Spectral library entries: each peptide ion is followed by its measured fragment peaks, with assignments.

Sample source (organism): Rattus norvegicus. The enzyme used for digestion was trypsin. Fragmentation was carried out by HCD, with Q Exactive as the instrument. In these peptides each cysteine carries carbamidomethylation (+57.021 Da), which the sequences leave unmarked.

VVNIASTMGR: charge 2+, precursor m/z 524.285
955.4369 5
849.4250 100 (y8)
832.3996 8 (y8-NH3)
775.4478 35
736.3784 8
735.3853 26 (y7)
678.3909 15
622.2957 95 (y6)
551.2604 41 (y5)
531.3233 17
464.2249 8 (y4)
432.2545 13
313.1869 55 (b3)
300.7932 14
245.1281 7
228.1322 9 (internal NI)
217.1337 11
214.1196 10 (internal VN)
212.4411 11
200.1396 49 (internal NI-CO)
199.1444 39 (b2)
175.1189 12 (y1)
171.1492 89 (a2)
170.0595 5
158.2123 6
158.0098 5
145.0615 4
143.1171 4
Confidence: 0.99

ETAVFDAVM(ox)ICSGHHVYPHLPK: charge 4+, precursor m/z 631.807
1448.6497 7
1384.6484 6
1188.5295 11
1102.4651 7
1101.4443 8
1050.5247 14
1049.5121 10
1048.5104 6
1037.4592 6
990.5355 12
989.4639 10
954.4293 6
942.5085 16
941.4552 10
938.4009 7
936.4391 7
932.4700 7
895.9435 9 (y15++)
884.4164 7
853.4843 9 (y7)
846.4096 27 (y14++)
845.4481 7
839.3595 9
814.4107 11 (y14-CH4SO++)
808.3975 10
807.3995 8
792.3729 7
772.8929 14 (y13++)
754.4210 14 (y6)
734.3336 6 (b7)
732.3660 24
716.8516 8
716.3372 22
712.3802 6
694.3226 10
668.2844 9
591.3612 25 (y5)
585.2957 8
525.2622 7
471.7546 23
433.2117 6
405.2119 10
387.2033 7
383.1923 21 (b4-H2O)
362.1719 6 (internal VFD)
357.2504 12 (y3)
355.1978 42
348.2028 7 (internal PHL)
334.1396 41 (internal FDA)
303.2141 6
302.1350 11 (b3)
300.7977 8
288.2030 6
286.1396 10 (internal DAV)
284.1241 23 (b3-H2O)
270.1237 11
266.1144 12
263.1026 50
260.1978 7
251.1496 6
249.1604 9
249.1239 7
247.1109 7
245.0963 8
244.1656 100 (y2)
238.1183 20
235.1209 17
233.1320 9
231.0982 6 (b2)
226.1552 23 (y2-H2O)
221.1279 25
219.1496 14
218.1492 5
217.0977 11
215.1402 9
213.1598 20
213.0869 22 (b2-H2O)
212.3727 7
211.1441 22
207.1247 10
203.1027 15 (a2)
201.1232 13
199.1811 7
195.0771 9
187.1440 7
187.0716 8
185.1649 31
185.0921 15
183.1496 26
175.1191 14
173.1282 9
173.0928 6
171.1119 19
169.1324 6
166.0864 6
159.0915 7
158.0809 6
147.1125 22 (y1)
143.1178 35
140.0705 27
Confidence: 0.99

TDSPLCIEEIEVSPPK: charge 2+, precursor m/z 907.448
1683.6830 2
1511.7622 10
1510.7926 11 (y13)
1455.6090 2
1413.7190 11 (y12)
1300.6436 51 (y11)
1283.6505 4
1282.6187 2 (y11-H2O)
1170.5544 4
1140.6138 37 (y10)
1027.5273 49 (y9)
1009.4913 2
984.4657 5
960.4356 3
943.4184 2
942.4438 4
898.4882 16 (y8)
873.4023 3
855.4160 4
829.3758 3
827.4265 2
799.4081 4 (y14++)
787.3559 5 (b7)
770.4502 3
769.4601 11
755.8871 9 (y13++)
743.3289 2
742.3474 6 (internal PLCIEE)
674.2812 5 (b6)
656.3688 12 (y6)
656.2538 2
646.2816 2 (a6)
645.2809 2
613.2969 5 (internal PLCIE)
603.5773 2
571.2899 4
565.2554 3
532.2101 5 (internal CIEE)
529.2164 2
527.3164 6 (y5)
514.2511 6 (b5)
513.2708 2
496.2403 6 (b5-H2O)
486.2534 3 (a5)
484.2612 4 (internal PLCI)
468.2373 3
458.2058 5 (internal SPLC)
428.2499 38 (y4)
423.1696 3
410.2411 2 (y4-H2O)
403.1648 4 (internal CIE)
401.1636 9 (b4)
393.2480 3
383.1556 5 (b4-H2O)
371.1758 19 (internal PLC)
367.1988 2
355.1610 4
341.2664 2
341.2178 100 (y3)
328.1137 4
323.2068 5 (y3-H2O)
314.1342 2
310.1046 2
304.1131 12 (b3)
300.7948 7
298.1755 6 (internal SPL)
296.1042 3
286.1034 8 (b3-H2O)
282.1110 2
280.1644 12 (internal SPL-H2O)
274.1222 7 (internal LC)
260.1064 7
259.0945 2 (internal EE)
256.7121 2
254.1490 2
246.1273 7 (internal LC-CO)
244.1649 21 (y2)
243.0810 2
228.1700 3
226.1538 2 (y2-H2O)
217.0816 20 (b2)
213.1208 2
211.1438 16 (internal PL)
199.0710 2 (b2-H2O)
189.0873 6 (a2)
188.9027 2
185.0923 13 (internal SP)
183.1493 23 (internal PL-CO)
175.1190 2
171.3631 2
171.0760 4
169.1336 3
167.0811 3 (internal SP-H2O)
161.3607 2
157.0973 7 (internal SP-CO)
147.1129 7 (y1)
144.5094 2
Confidence: 0.99